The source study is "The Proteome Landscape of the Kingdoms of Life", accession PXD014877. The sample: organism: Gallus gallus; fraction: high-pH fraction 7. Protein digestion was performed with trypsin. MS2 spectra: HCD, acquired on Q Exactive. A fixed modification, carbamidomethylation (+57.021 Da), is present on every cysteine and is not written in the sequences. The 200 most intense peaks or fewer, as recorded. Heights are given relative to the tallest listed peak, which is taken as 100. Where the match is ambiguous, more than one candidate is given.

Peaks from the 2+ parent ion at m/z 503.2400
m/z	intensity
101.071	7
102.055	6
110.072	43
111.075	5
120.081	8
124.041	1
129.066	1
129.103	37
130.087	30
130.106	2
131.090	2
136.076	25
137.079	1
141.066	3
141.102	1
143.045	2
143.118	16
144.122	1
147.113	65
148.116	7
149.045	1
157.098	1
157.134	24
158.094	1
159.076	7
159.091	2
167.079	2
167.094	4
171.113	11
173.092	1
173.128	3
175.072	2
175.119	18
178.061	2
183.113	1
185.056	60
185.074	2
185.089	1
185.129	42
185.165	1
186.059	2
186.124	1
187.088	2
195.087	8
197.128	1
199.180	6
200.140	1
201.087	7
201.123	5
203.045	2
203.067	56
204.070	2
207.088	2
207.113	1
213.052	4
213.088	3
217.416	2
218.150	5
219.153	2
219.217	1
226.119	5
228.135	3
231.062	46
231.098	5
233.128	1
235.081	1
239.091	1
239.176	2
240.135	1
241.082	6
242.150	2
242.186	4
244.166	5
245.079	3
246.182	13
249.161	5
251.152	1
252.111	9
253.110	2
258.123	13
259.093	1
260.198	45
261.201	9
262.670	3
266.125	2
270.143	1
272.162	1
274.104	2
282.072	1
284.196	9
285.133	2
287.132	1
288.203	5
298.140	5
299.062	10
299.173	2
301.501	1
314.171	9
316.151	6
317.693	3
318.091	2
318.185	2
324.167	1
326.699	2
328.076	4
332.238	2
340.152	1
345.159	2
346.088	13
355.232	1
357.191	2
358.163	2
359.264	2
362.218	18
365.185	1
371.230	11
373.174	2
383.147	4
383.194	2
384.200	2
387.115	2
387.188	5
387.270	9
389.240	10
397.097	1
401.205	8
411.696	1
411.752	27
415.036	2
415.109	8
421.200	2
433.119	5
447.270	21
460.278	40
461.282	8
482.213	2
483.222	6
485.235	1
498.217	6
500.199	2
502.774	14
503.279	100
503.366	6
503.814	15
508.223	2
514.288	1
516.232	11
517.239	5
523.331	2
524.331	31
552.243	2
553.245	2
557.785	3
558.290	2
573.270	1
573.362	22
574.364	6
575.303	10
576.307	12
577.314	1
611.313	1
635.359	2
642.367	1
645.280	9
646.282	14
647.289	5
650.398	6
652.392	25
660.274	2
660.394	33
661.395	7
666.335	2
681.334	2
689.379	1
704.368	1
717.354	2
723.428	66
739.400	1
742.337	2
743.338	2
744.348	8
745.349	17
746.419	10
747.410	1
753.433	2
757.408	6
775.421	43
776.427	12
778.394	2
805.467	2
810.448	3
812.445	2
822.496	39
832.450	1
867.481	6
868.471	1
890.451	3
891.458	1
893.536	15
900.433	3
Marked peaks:
m/z 147.113: y_1 +K
m/z 260.198: y_2 +I
m/z 389.240: y_3 +E
m/z 460.278: y_4 +A
m/z 573.362: y_5 +L
m/z 660.394: y_6 +S
m/z 775.421: y_7 +D
m/z 890.451: y_8 +D
m/z 231.062: b_2 +N(+0.98)D
m/z 346.088: b_3 +D
m/z 433.119: b_4 +S
m/z 129.103: y_1-H2O
m/z 130.087: y_1-NH3
m/z 242.186: y_2-H2O
m/z 371.230: y_3-H2O
m/z 757.408: y_7-H2O
m/z 213.052: b_2-H2O
m/z 328.076: b_3-H2O
m/z 415.109: b_4-H2O
m/z 203.067: a_2
m/z 318.091: a_3
m/z 272.162: int. SLA
m/z 298.140: int. DSL-H2O
m/z 314.171: int. LAE
m/z 316.151: int. DSL
m/z 387.188: int. DSLA
m/z 401.205: int. SLAE
m/z 102.055: E immonium
m/z 130.106: y_1-H2O iso1
m/z 131.090: y_1-NH3 iso1
m/z 148.116: y_1 iso1
m/z 204.070: a_2 iso1
m/z 261.201: y_2 iso1
m/z 461.282: y_4 iso1
m/z 574.364: y_5 iso1
m/z 661.395: y_6 iso1
m/z 776.427: y_7 iso1
m/z 891.458: y_8 iso1
Call: N(+0.98)DDSLAEIK
Conf.: 99%
Calculated mass: 1004.4662 Da; Mass error: -0.8 ppm; Share of listed intensity explained: 35%; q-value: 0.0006; Precursor neutral mass: 1004.465 Da